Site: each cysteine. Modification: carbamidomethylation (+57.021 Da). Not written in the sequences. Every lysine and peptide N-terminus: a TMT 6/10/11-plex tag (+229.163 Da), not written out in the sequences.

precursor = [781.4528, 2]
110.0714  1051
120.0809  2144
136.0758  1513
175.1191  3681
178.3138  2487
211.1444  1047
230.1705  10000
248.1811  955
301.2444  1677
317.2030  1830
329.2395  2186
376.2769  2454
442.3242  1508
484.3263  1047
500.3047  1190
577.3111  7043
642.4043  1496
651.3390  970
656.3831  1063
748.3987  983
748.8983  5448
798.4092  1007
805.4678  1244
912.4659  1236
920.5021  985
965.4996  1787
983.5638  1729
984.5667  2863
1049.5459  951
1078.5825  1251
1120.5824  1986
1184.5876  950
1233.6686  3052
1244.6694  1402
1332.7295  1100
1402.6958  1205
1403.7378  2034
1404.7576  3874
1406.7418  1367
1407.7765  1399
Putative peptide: VLAEYCLPLVR
Match confidence: 99%
Alternatives: n/a
Formula: C69[13C]4H121N16[15N]O18S; Calculated mass: 1560.8901 Da; Explained intensity: 41%; Bond coverage: 8 of 10; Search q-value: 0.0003
Annotated peaks: 136.08 (immonium Y), 175.12 (y1), 230.17 (whole tag), 301.24 (a1), 329.24 (b1), 442.32 (b2), 484.33 (y4), 642.40 (b4), 805.47 (b5), 920.50 (y7), 965.50 (b6), 1049.55 (y8), 1078.58 (b7), 1120.58 (y9), 1233.67 (y10)

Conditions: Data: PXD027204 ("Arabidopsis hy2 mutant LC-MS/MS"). Sample from Arabidopsis thaliana. Conditions of this sample: strain: Col-4; material: seedlings; genotype: wild type; medium: half-strength Murashige and Skoog, 1% sucrose, agar; fraction: 5. Proteins were subjected to digestion with trypsin. The instrument in this experiment was Orbitrap Fusion Lumos; ions were fragmented by HCD.